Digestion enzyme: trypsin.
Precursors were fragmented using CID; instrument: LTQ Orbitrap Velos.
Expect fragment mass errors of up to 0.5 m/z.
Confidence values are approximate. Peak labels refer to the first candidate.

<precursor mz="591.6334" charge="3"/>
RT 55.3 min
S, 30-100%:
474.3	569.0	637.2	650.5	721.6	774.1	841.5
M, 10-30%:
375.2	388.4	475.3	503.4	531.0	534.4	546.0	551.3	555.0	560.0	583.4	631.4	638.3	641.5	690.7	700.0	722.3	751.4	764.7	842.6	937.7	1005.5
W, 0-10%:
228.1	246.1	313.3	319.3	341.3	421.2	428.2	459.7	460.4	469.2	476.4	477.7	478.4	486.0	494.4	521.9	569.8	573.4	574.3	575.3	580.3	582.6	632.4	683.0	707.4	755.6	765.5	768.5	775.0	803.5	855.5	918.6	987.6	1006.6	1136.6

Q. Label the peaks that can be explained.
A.
- 228.1: y2-18
- 246.1: y2
- 319.3: y5^2
- 375.2: y3
- 428.2: y7^2
- 459.7: b8^2
- 474.3: y4
- 475.3: y4+i
- 486.0: y8^2
- 494.4: b9-18^2
- 503.4: b9^2
- 560.0: b10-18^2
- 569.0: b10^2
- 637.2: y5
- 638.3: y5+i
- 641.5: b11-18^2
- 650.5: b11^2
- 700.0: b12^2
- 751.4: y6-17
- 755.6: b13-18^2
- 764.7: b13^2 or y13-18^2
- 768.5: y6
- 774.1: y13^2
- 803.5: b7
- 855.5: y7
- 918.6: b8
- 987.6: b9-18
- 1005.5: b9
- 1006.6: b9+i
- 1136.6: b10

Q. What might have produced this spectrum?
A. {"LLGKDYIDSMYVEAR": "99%"}